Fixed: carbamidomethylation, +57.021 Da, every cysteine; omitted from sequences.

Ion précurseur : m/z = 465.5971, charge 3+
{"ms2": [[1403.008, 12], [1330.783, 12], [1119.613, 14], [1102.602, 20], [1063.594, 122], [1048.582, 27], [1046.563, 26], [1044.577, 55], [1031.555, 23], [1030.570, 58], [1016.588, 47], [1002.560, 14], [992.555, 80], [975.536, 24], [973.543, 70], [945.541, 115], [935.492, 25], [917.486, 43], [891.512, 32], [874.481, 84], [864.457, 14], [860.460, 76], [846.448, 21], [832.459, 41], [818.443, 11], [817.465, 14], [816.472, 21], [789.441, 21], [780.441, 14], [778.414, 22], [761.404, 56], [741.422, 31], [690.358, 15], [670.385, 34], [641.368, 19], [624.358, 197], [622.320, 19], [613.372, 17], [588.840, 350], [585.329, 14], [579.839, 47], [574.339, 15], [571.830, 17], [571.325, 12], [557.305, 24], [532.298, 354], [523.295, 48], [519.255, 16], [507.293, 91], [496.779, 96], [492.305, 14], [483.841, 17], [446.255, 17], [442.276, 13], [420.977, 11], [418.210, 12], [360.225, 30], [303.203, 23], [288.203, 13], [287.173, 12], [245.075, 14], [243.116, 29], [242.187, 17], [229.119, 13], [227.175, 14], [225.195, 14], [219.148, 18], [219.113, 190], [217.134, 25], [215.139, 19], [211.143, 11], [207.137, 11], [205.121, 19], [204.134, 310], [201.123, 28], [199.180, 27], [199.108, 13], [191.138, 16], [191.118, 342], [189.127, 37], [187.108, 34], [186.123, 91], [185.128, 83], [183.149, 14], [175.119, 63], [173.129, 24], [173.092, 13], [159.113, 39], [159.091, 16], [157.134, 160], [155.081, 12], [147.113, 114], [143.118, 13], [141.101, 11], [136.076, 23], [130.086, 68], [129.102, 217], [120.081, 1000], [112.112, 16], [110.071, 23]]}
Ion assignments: 120.08 -> immonium F, 129.10 -> y1-H2O, 130.09 -> y1-NH3, 147.11 -> y1, 155.08 -> int. AT-H2O, 157.13 -> int. AI-CO, 173.09 -> int. AT, 185.13 -> int. AI, 186.12 -> y2-H2O, 187.11 -> y2-NH3, 191.12 -> a2, 204.13 -> y2, 215.14 -> int. TL, 219.11 -> b2, 303.20 -> y3, 360.23 -> y4, 442.28 -> int. ATLR, 446.26 -> y8^2+, 496.78 -> y9^2+, 507.29 -> y5, 523.30 -> y10-H2O^2+, 532.30 -> y10^2+, 579.84 -> y11-H2O^2+, 588.84 -> y11^2+, 622.32 -> y6, 624.36 -> y12^2+, 778.41 -> y7, 874.48 -> y8-NH3, 891.51 -> y8, 992.56 -> y9, 1046.56 -> y10-NH3, 1063.59 -> y10
Proposed sequence: FAIATLRDFGVGK
Confidence in the match: 99%
Modifications: none
Formula: C65H103N17O17
Observed mass: 1393.769 Da
Order not shown by the fragments: none

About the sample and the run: Conditions of this sample: run type: standard. The data were collected using HCD fragmentation. These are synthetic peptides, not a digest.